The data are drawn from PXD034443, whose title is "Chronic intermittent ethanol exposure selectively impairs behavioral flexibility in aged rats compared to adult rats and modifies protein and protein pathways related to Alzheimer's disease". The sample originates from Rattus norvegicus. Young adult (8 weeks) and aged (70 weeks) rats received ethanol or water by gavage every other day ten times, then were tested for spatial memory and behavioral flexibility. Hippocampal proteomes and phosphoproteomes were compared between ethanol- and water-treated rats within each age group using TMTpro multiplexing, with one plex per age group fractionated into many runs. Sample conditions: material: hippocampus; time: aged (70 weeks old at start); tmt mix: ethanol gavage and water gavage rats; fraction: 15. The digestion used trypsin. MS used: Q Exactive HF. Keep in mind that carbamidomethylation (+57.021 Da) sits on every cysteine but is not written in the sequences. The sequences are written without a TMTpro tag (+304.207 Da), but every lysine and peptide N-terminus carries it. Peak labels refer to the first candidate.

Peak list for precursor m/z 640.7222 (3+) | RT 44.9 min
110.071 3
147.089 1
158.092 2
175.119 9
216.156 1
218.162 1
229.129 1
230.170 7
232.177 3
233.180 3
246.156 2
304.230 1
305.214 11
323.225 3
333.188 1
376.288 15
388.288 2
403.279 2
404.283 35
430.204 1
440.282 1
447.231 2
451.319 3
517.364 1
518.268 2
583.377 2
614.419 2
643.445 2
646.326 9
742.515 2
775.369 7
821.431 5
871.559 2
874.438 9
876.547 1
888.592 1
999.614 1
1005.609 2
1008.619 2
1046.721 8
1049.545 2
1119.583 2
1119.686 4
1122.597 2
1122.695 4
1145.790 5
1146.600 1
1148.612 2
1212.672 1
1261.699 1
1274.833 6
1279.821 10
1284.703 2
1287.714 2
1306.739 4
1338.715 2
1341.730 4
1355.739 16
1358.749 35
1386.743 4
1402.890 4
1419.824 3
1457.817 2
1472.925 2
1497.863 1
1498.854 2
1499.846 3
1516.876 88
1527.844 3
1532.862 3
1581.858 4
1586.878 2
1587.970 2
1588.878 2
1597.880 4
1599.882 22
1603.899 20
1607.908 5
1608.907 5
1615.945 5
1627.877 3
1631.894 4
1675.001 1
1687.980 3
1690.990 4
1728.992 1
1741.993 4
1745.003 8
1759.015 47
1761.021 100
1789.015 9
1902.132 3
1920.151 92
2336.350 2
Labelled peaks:
- 175.119: y1+
- 246.156: y2+
- 333.188: y3+
- 447.231: y4+
- 518.268: y5+
- 646.326: y6+
- 775.369: y7+
- 874.438: y8+
- 1306.739: y9+
- 1419.824: y10+
- 1516.876: y11+
- 404.283: b1+
- 614.419: b3+
- 1046.721: b4+
- 1145.790: b5+
- 1274.833: b6+
- 1402.890: b7+
- 1587.970: b9+
- 1675.001: b10+
- 158.092: y1-NH3+
- 229.129: y2-NH3+
- 430.204: y4-NH3+
- 1498.854: y11-H2O+
- 1499.846: y11-NH3+
- 376.288: a1+
- 1920.151: p+
- 643.445: PLK internal
- 742.515: PLKV internal
- 871.559: PLKVE internal
- 999.614: PLKVEQ internal
- 305.214: intact tag
Putative peptide: VPLKVEQANSAR (99%)
Modifications: only the fixed ones | Formula: C72[13C]14H148N20[15N]4O24 | Matched intensity: 45% | Bond coverage: 11 of 11